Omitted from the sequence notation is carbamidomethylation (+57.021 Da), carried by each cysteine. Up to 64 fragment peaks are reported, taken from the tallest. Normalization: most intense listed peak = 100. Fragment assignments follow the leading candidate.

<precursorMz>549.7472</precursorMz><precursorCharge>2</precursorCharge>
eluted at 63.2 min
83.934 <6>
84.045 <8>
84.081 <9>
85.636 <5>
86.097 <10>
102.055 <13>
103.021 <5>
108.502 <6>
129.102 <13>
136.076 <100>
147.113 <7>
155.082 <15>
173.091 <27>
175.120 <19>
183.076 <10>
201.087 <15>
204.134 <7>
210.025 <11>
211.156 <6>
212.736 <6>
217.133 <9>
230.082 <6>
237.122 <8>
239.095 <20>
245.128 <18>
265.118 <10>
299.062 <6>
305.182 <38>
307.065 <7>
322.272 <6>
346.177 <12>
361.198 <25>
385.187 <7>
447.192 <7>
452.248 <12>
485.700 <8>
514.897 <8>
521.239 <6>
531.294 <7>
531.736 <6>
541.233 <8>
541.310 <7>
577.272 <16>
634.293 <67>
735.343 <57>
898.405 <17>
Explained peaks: 175.12: y1 +R; 361.20: y2 +W; 577.27: y4 +SE; 634.29: y5 +G; 735.34: y6 +T; 898.41: y7 +Y; 201.09: b2 +EA; 183.08: b2-H2O; 447.19: b4-H2O; 102.06: a1; 173.09: a2; 541.23: p-NH3^2; 237.12: internal-YT-CO; 265.12: internal-YT; 84.05: imm(E-H2O); 136.08: imm(Y)
Possible identities:
1. EAYTGSEWR (99%)
Modifications: none
Elemental formula: C48H67N13O17
Mass error: +1.9 ppm
Matched intensity: 58%
Neutral mass: 1097.480 Da

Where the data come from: Species in the dataset: Leishmania tarentolae and Trypanosoma cruzi cruzi. Protease: trypsin. The mass spectrometer used for acquisition was Q Exactive.